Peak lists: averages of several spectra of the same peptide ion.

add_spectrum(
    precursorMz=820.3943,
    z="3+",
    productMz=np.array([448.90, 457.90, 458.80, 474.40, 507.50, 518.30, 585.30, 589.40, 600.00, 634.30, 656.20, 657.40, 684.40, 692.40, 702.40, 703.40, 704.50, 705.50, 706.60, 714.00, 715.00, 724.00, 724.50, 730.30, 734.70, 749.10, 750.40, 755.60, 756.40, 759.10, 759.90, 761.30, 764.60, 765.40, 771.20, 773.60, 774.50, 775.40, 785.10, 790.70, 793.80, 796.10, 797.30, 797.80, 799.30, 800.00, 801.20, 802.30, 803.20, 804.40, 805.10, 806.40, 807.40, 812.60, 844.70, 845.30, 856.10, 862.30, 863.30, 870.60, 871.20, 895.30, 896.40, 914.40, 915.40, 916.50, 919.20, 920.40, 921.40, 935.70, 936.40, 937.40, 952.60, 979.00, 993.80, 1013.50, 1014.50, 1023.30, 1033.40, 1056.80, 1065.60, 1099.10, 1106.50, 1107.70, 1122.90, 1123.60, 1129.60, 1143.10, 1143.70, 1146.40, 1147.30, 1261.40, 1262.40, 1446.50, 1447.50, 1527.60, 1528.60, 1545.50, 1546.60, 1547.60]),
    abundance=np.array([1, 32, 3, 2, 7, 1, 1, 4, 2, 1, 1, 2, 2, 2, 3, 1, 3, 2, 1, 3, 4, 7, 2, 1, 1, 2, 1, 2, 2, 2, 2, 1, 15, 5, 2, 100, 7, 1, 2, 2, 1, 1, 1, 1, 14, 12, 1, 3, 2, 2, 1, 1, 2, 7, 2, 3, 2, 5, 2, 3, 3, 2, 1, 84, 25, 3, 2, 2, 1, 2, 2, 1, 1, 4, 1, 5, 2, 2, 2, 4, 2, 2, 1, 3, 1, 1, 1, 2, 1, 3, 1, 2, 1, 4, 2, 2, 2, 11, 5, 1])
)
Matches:
1. SFLGNDDIGNLDGQVPDLDDLAR (confidence 0.99)
Share of listed intensity explained: 70%
Order not fixed by the main ion series: S1-D7, G9-N10, G13-Q14, P16-D17, D19-L21
Fragment annotation:
589.40  y5
702.40  y6
914.40  y8
457.90  y8^2+
1013.50  y9
600.00  y11^2+
657.40  y12^2+
714.00  y13^2+
856.10  y16^2+
749.10  b7
862.30  b8
1033.40  b10
1146.40  b11
1261.40  b12
1446.50  b14
724.00  b14^2+
1545.50  b15
773.60  b15^2+
1107.70  b21^2+
1143.10  b22^2+
845.30  b8-NH3
764.60  b15-H2O^2+
799.30  y15^2+ or y7-H2O
703.40  y6 M+1
863.30  b8 M+1
915.40  y8 M+1
1014.50  y9 M+1
1147.30  b11 M+1
1262.40  b12 M+1
1447.50  b14 M+1
1546.60  b15 M+1

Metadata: organism=Rattus norvegicus. The method of fragmentation was CID. The fragment scans are low resolution (about ±0.5 m/z).